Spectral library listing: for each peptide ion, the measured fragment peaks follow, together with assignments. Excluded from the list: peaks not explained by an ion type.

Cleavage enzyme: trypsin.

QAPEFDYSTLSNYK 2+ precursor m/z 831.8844
120.0808|12 immonium F
129.1020|100 y1-H2O
136.0743|16 immonium Y
172.1080|28 a2
182.0938|22 b2-H2O
200.1020|12 b2
227.1044|48 int. PE
280.1291|8 b3-NH3
310.1799|11 y2
374.1739|10 int. PEF
407.1956|5 y3-NH3
409.1719|6 b4-NH3
424.2190|9 y3
511.2558|26 y4
725.3857|18 y6
812.4178|45 y7
957.4829|6 y8-H2O
975.4788|36 y8
1072.5063|5 y9-H2O
1090.5052|40 y9
1219.5854|7 y10-H2O
1237.5741|57 y10
1366.6208|18 y11
1445.6707|11 y12-H2O
1463.6696|81 y12
Confidence in the match: 99%

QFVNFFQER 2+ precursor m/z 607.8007
101.0702|10 a1
120.0806|27 immonium F
175.1180|22 y1
214.1192|11 int. VN
248.1395|30 a2
258.1232|28 b2-H2O
276.1371|18 b2
304.1622|8 y2
358.1747|10 b3-NH3
375.2031|6 b3
415.1915|6 y3-NH3
432.2212|18 y3
471.2343|7 b4-H2O
579.2883|43 y4
619.2866|7 b5-NH3
726.3577|43 y5
823.3739|19 y6-NH3
840.3997|100 y6
922.4507|13 y7-NH3
939.4677|92 y7
1086.5385|18 y8
Confidence in the match: 99%

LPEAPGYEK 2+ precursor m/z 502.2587
102.0556|10 immonium E
136.0743|22 immonium Y
276.1551|4 y2
318.1451|4 int. PGY
496.2414|4 y4
575.2789|4 y5-H2O
593.2935|50 y5
615.2822|4 int. PEAPGY
664.3298|36 y6
775.3575|9 y7-H2O
793.3730|34 y7
872.4135|5 y8-H2O
890.4269|100 y8
Confidence in the match: 99%

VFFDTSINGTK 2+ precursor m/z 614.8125
120.0807|99 immonium F
129.1019|100 y1-H2O
147.1128|15 y1
219.1481|69 a2
247.1455|28 b2
305.1825|5 y3
402.1967|5 y4-NH3
419.2255|18 y4
619.3387|12 y6
720.3882|28 y7
817.3982|8 y8-H2O
835.4168|45 y8
964.4693|14 y9-H2O
982.4842|80 y9
1129.5571|10 y10
Confidence in the match: 99%

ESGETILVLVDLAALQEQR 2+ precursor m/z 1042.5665
175.1189|5 y1
270.1062|3 int. GET-H2O
274.1041|3 b3
288.1193|3 int. GET
303.1774|8 y2
375.1520|4 a4
403.1473|4 b4
486.1864|14 b5-H2O
504.1909|5 b5
560.2729|11 y4
589.2859|5 a6
599.2677|19 b6-H2O
617.2765|13 b6
673.3644|12 y5
702.3709|3 a7
712.3537|13 b7-H2O
730.3633|13 b7
744.4024|26 y6
811.4201|14 b8-H2O
815.4370|24 y7
829.4299|12 b8
924.5056|4 b9-H2O
928.5219|29 y8
942.5184|5 b9
1142.6195|62 y10
1255.7004|100 y11
1354.7704|59 y12
1467.8538|53 y13
1580.9388|8 y14
1681.9907|4 y15
Confidence in the match: 99%

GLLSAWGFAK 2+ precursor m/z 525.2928
120.0806|66 immonium F
129.1011|58 y1-H2O
147.1112|34 y1
159.0914|19 immonium W
171.1127|32 b2
201.1237|25 y2-NH3
218.1497|13 y2
365.2177|15 y3
402.1758|11 int. SAWG
422.2401|26 y4
608.3190|34 y5
679.3547|42 y6
766.3908|100 y7
879.4706|30 y8
Confidence in the match: 99%